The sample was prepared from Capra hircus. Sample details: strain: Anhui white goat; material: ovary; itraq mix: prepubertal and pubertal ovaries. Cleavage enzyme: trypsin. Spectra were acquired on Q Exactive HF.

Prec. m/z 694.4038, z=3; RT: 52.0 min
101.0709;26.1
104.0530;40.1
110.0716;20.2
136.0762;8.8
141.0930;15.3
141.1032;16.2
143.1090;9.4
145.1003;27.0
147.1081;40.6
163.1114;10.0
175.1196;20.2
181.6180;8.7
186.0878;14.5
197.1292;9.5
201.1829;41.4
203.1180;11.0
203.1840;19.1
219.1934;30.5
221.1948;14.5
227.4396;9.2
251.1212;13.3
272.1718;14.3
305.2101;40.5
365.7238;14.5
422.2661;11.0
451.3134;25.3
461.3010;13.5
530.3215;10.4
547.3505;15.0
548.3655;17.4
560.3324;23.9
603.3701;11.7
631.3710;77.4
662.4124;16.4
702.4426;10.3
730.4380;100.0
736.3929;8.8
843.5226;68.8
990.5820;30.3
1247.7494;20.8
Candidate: (+304.21)-PTGAVLFMGQINK(+304.21)P (confidence 99%)
Chemical formula: C81[13C]14H157N23[15N]2O24S
Monoisotopic mass: 2080.1964 Da
Backbone bonds with an ion: 7 of 13
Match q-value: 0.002
Cleavage: one end was not made by the enzyme
Order not shown by the fragments: P1-G3, M8-I11, K13-P14
Fragment annotation: b5 at 730.4380; b4 at 631.3710; b6 at 843.5226; whole tag at 305.2101; imm. M at 104.0530; b7 at 990.5820; imm. Q at 101.0709; b3 at 560.3324; y2 at 548.3655; y3 at 662.4124; a5 at 702.4426